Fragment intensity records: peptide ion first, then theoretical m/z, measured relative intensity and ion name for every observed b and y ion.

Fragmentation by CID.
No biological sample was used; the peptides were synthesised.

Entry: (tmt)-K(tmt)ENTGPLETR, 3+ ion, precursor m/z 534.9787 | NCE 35
175.119	20	y1
276.167	310	y2
294.218	10	b1++
358.739	60	b2++
387.211	10	y7++
415.760	40	b3++
444.233	10	y8++
466.284	40	b4++
494.795	50	b5++
508.754	50	y9++
518.293	40	y4
543.321	20	b6++
587.428	30	b1
599.863	100	b7++
615.346	10	y5
664.385	999	b8++
672.367	20	y6
714.909	50	b9++
716.471	20	b2
773.415	10	y7
887.458	20	y8

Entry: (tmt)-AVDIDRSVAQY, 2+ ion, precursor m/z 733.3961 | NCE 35
301.207	140	b1
310.140	20	y2
381.177	20	y3
400.276	110	b2
450.261	110	b6++
476.248	60	y8++
480.245	10	y4
493.777	70	b7++
515.303	959	b3
533.762	30	y9++
543.311	130	b8++
578.830	260	b9++
583.296	20	y10++
628.387	290	b4
642.859	999	b10++
723.378	519	y6
743.414	480	b5
838.405	70	y7
899.515	30	b6
951.489	819	y8
986.547	10	b7
1066.516	180	y9
1085.615	40	b8
1156.652	90	b9
1165.585	160	y10

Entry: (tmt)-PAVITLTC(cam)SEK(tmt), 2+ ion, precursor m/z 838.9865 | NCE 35
327.223	20	b1
376.276	400	y1
398.260	599	b2
497.328	879	b3
505.318	150	y2
590.826	50	y8++
592.350	230	y3
610.413	569	b4
640.360	80	y9++
675.879	50	y10++
711.460	430	b5
752.381	330	y4
824.544	400	b6
853.429	619	y5
925.592	230	b7
966.513	430	y6
1067.560	999	y7
1085.623	80	b8
1172.655	50	b9
1180.645	909	y8
1279.713	360	y9
1301.697	150	b10
1350.750	90	y10

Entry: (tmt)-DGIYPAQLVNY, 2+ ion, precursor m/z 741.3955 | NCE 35
296.124	280	y2
395.193	80	y3
508.277	80	y4
515.303	226	b3
636.335	67	y5
678.366	999	b4
707.372	13	y6
775.419	13	b5
804.425	559	y7
846.456	133	b6
967.488	133	y8
974.514	453	b7
1087.599	280	b8
1186.667	679	b9

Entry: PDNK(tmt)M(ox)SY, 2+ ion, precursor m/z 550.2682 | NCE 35
182.081	210	y1
213.087	158	b2
269.113	421	y2
327.130	158	b3
342.698	315	b4++
387.207	105	y4++
416.149	841	y3
444.228	53	y5++
459.731	999	b6++
501.742	158	y6++
684.388	368	b4
773.406	210	y4
831.423	210	b5
887.449	315	y5
918.455	210	b6
1002.476	105	y6

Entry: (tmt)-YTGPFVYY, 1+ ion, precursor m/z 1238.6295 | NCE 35
393.234	60	b1
494.281	120	b2
551.303	110	b3
648.355	30	b4
688.334	10	y5
745.356	20	y6
795.424	450	b5
846.403	40	y7
894.492	969	b6
1057.556	999	b7

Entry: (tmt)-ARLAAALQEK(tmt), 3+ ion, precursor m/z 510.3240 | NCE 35
188.642	20	y1++
229.158	80	b2++
301.207	40	b1
321.218	80	b4++
356.737	120	b5++
373.734	20	y4++
376.276	999	y1
392.256	440	b6++
448.798	559	b7++
457.308	220	b2
480.290	100	y7++
505.318	440	y2
512.827	60	b8++
536.832	20	y8++
570.393	60	b3
577.348	519	b9++
614.882	120	y9++
633.377	639	y3
641.430	60	b4
712.467	80	b5
746.461	160	y4
783.504	260	b6
817.498	60	y5
888.535	40	y6
896.588	180	b7
1024.646	20	b8
1153.689	40	b9

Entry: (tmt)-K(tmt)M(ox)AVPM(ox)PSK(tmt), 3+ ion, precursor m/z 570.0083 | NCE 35
280.684	60	y3++
294.218	10	b1++
354.202	20	y4++
367.735	30	b2++
376.276	110	y1
402.728	340	y5++
403.254	440	b3++
452.788	999	b4++
463.308	40	y2
487.781	20	y7++
501.315	50	b5++
560.361	579	y3
561.298	310	y8++
587.428	20	b1
623.359	10	b7++
666.875	20	b8++
707.396	70	y4
734.464	10	b2
804.449	460	y5
805.501	200	b3
903.517	30	y6
904.569	310	b4

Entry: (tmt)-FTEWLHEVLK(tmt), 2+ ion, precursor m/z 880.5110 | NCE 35
376.276	509	y1
377.239	250	b1
427.768	20	y5++
478.286	110	b2
489.360	490	y2
586.801	90	b7++
588.428	599	y3
607.329	659	b3
636.335	90	b8++
641.871	10	y8++
692.395	100	y9++
717.471	509	y4
793.408	689	b4
854.530	999	y5
906.492	709	b5
967.614	370	y6
1043.551	310	b6
1153.693	450	y7
1172.594	509	b7
1271.662	360	b8
1282.736	110	y8
1383.783	210	y9
1384.746	539	b9

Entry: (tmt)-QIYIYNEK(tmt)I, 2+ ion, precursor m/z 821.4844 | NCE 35
358.229	480	b1
366.726	10	y4++
471.313	450	b2
489.360	330	y2
504.800	30	y6++
586.332	10	y7++
618.402	120	y3
634.376	559	b3
732.445	290	y4
747.460	490	b4
755.937	999	b8++
895.509	579	y5
910.524	170	b5
1008.593	390	y6
1024.567	90	b6
1153.609	300	b7
1171.656	779	y7
1284.740	440	y8

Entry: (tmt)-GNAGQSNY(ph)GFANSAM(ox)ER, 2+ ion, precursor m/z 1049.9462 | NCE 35
304.162	60	y2
401.235	370	b2
451.197	90	y3
471.211	40	y8++
472.272	440	b3
522.234	90	y4
529.293	380	b4
609.266	240	y5
657.352	999	b5
721.774	20	y12++
723.309	310	y6
744.384	330	b6
785.803	10	y13++
794.346	330	y7
814.314	20	y14++
849.833	30	y15++
858.427	509	b7
906.854	30	y16++
941.415	150	y8
998.436	390	y9
1101.456	380	b8
1158.478	180	b9
1241.466	210	y10
1305.546	509	b10
1355.509	220	y11
1376.583	519	b11
1442.541	470	y12
1490.626	519	b12
1577.658	70	b13
1627.621	270	y14
1648.695	90	b14
1698.658	160	y15
1795.731	100	b15
1812.701	80	y16
1924.773	270	b16